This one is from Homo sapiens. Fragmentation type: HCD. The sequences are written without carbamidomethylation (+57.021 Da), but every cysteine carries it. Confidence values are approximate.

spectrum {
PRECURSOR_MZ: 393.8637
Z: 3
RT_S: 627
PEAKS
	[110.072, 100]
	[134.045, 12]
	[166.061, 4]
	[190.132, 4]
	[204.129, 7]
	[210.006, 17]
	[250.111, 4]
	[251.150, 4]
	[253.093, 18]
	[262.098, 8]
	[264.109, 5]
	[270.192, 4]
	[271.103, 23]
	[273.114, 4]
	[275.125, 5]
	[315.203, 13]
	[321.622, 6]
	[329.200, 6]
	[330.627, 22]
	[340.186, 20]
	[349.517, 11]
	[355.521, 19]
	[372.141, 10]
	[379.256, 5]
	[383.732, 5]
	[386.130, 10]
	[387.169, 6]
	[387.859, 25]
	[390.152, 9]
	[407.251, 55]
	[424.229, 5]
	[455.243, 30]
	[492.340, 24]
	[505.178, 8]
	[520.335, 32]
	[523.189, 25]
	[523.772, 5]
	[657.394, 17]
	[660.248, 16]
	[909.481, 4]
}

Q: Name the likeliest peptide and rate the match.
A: RIHIHHDHD
Probability correct: 99%

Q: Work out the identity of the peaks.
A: 110.072 (immonium H) | 134.045 (y1) | 204.129 (b3^2) | 251.150 (internal IH) | 253.093 (y2-H2O) | 262.098 (y4^2) | 270.192 (b2) | 271.103 (y2) | 275.125 (internal HH) | 321.622 (y5-H2O^2) | 329.200 (b5^2) | 330.627 (y5^2) | 379.256 (a3) | 386.130 (y3) | 387.169 (y6^2) | 387.859 (precursor-H2O^3) | 390.152 (internal HHD) | 407.251 (b3) | 455.243 (b7^2) | 492.340 (a4) | 505.178 (y4-H2O) | 520.335 (b4) | 523.189 (y4) | 523.772 (b8^2) | 657.394 (b5) | 660.248 (y5) | 909.481 (b7)

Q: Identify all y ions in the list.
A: y1, y2, y3, y4, y5 and y6.

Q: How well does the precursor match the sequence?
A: The calculated m/z is 393.8637, so the error is -0.1 ppm.

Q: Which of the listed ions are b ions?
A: b2, b3, b4, b5, b7 and b8.